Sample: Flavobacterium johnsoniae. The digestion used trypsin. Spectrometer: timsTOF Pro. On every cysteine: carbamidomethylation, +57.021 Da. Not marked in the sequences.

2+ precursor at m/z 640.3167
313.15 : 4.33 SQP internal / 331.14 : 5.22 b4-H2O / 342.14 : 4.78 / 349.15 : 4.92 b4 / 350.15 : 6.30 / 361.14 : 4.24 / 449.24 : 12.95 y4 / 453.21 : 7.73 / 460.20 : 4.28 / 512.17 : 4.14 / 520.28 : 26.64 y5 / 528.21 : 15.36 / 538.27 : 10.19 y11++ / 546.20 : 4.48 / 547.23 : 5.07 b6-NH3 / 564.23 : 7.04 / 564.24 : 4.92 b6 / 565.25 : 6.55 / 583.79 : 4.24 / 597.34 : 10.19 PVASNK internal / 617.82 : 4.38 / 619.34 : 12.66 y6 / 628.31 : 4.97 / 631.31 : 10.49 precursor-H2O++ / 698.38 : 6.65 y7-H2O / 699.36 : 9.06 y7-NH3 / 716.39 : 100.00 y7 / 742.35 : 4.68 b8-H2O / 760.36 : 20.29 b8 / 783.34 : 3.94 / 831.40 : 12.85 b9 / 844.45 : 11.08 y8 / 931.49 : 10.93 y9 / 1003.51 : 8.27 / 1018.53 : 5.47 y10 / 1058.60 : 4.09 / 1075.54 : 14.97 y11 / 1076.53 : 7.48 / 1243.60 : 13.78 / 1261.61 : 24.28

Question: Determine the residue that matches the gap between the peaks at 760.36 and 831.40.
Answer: Spacing 71.04 -> alanine (A), residue mass 71.04.

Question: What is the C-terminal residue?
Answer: T, threonine.

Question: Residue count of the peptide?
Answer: The peptide is 13 residues long.

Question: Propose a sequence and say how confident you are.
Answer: GFGSSQPVASNKT
Chance of being right: 99%
Alternatives: none

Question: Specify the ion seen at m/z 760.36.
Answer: m/z 760.36 is labelled b8, which refers to the first 8 residues (GFGSSQPV), charge 1+.

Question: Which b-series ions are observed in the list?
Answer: b4, b6, b8 and b9.

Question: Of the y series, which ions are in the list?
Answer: y4, y5, y6, y7, y8, y9, y10 and y11.